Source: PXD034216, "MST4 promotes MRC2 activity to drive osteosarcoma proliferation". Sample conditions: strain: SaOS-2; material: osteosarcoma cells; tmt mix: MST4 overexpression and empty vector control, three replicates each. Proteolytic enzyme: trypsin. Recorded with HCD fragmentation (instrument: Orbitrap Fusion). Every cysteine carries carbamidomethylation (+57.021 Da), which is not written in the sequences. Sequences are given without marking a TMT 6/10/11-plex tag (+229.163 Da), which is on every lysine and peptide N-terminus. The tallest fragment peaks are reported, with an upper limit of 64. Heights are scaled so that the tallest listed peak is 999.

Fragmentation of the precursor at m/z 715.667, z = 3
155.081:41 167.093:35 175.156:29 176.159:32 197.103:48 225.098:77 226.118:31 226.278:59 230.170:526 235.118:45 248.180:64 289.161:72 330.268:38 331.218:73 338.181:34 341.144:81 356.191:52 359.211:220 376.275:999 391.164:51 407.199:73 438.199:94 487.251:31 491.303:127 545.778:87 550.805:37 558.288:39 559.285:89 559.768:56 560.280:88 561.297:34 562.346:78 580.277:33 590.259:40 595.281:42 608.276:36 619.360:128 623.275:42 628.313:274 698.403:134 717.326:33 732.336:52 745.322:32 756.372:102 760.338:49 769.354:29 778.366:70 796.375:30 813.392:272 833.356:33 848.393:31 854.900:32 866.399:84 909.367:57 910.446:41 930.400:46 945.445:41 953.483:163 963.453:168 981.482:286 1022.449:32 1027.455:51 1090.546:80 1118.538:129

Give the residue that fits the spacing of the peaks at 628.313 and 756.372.
The interval measures 128.059 and matches glutamine (Q), residue mass 128.059.

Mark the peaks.
y3 356.191, y5 590.259, y8 833.356, y9 930.400, y10 1027.455, b1 359.211, b4 628.313, b5 756.372, b6 813.392, b7 910.446, b8 981.482, b9 1118.538, b9++ 559.768, b14++ 778.366, y3-H2O 338.181, y9-CH4SO 866.399, y10-CH4SO 963.453, b6-NH3 796.375, b14-H2O++ 769.354, a1 331.218, a8 953.483, a9 1090.546, internal GPA 226.118, internal PGAD 341.144, internal PPGAD 438.199, intact tag 230.170

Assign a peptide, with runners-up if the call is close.
#1 EPGDQGPAHPPGADM[Oxidation]SHSL - 0.99

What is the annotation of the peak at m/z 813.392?
The peak at m/z 813.392 belongs to b6, i.e. the first 6 residues (EPGDQG), charge 1+.

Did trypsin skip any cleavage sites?
None.

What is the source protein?
Small ribosomal subunit protein uS2m (MRPS2, Q9Y399), residues 278 to 296.

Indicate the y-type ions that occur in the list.
y3, y5, y8, y9 and y10.